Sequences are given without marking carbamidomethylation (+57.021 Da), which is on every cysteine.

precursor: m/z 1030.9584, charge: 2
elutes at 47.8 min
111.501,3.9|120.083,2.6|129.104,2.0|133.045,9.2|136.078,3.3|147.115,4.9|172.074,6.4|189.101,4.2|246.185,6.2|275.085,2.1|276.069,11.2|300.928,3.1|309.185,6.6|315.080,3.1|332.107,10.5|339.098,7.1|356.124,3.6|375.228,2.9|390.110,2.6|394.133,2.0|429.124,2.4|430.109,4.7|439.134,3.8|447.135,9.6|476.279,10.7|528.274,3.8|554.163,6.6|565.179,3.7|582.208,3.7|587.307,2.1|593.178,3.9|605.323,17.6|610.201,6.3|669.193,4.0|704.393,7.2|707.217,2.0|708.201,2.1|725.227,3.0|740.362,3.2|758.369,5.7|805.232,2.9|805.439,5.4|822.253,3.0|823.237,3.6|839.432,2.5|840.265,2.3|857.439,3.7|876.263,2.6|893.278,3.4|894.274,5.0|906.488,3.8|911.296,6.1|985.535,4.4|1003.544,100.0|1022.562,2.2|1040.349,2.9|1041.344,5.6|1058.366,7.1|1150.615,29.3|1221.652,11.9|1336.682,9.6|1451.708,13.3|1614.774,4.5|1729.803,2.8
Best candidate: GNCDYDDAFPTTVETEVK
Probability correct: 0.99
Mods: only the fixed ones
Formula: C87H129N21O35S
Share of listed intensity explained: 87%
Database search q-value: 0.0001
Organism: Carnobacterium divergens
What each peak is:
m/z 120.08: F immonium
m/z 129.10: y1-H2O
m/z 133.05: C(cam) immonium
m/z 136.08: Y immonium
m/z 147.12: y1
m/z 172.07: b2
m/z 246.19: y2
m/z 275.09: internal-NC
m/z 276.07: internal-CD
m/z 315.08: b3-NH3
m/z 332.11: b3
m/z 375.23: y3
m/z 390.11: internal-NCD
m/z 394.13: internal-DYD
m/z 429.12: b4-H2O
m/z 430.11: b4-NH3
m/z 439.13: internal-CDY
m/z 447.14: b4
m/z 476.28: y4
m/z 528.27: internal-PTTVE
m/z 554.16: internal-CDYD
m/z 582.21: a5
m/z 587.31: y5-H2O
m/z 593.18: b5-NH3
m/z 605.32: y5
m/z 610.20: b5
m/z 704.39: y6
m/z 707.22: b6-H2O
m/z 708.20: b6-NH3
m/z 725.23: b6
m/z 805.44: y7
m/z 822.25: b7-H2O
m/z 823.24: b7-NH3
m/z 840.27: b7
m/z 893.28: b8-H2O
m/z 894.27: b8-NH3
m/z 906.49: y8
m/z 911.30: b8
m/z 985.54: y9-H2O
m/z 1003.54: y9
m/z 1040.35: b9-H2O
m/z 1041.34: b9-NH3
m/z 1058.37: b9
m/z 1150.62: y10
m/z 1221.65: y11
m/z 1336.68: y12
m/z 1451.71: y13
m/z 1614.77: y14
m/z 1729.80: y15

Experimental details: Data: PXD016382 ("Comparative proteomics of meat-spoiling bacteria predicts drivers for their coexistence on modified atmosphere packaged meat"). Sample details: material: bacterial cells; medium: meat simulation medium; time: exponential growth phase. The digestion used trypsin. Acquisition details: instrument Q Exactive HF-X, fragmentation HCD.